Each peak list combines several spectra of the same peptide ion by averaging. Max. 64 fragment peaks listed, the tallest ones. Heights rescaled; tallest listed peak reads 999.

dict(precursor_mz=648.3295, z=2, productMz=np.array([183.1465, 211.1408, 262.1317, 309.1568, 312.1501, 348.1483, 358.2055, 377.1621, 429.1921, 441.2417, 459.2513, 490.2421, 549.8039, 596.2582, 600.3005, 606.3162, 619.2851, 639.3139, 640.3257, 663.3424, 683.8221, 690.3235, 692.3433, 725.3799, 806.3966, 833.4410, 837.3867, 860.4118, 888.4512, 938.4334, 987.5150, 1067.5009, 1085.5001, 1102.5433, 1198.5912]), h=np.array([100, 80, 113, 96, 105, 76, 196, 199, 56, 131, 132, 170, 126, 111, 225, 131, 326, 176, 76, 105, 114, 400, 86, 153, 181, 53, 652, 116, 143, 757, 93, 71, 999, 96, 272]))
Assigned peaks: 262.1317: y2 +DK, 377.1621: y3 +D, 490.2421: y4 +L, 619.2851: y5 +E, 690.3235: y6 +A, 837.3867: y7 +F, 938.4334: y8 +T, 1085.5001: y9 +F, 1198.5912: y10 +L, 211.1408: b2 +PL, 358.2055: b3 +F, 459.2513: b4 +T, 606.3162: b5 +F, 806.3966: b7 +AE, 1067.5009: y9-H2O, 441.2417: b4-H2O, 183.1465: a2, 639.3139: parent-H2O++, 348.1483: internal FAE, 429.1921: internal AELD
Best hit: PLFTFAELDDK [very strong]
Modified residues: none
Elemental formula: C61H90N12O19
Matched intensity: 75%

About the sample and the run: The material is from Zea mays. Dissociation method: CID.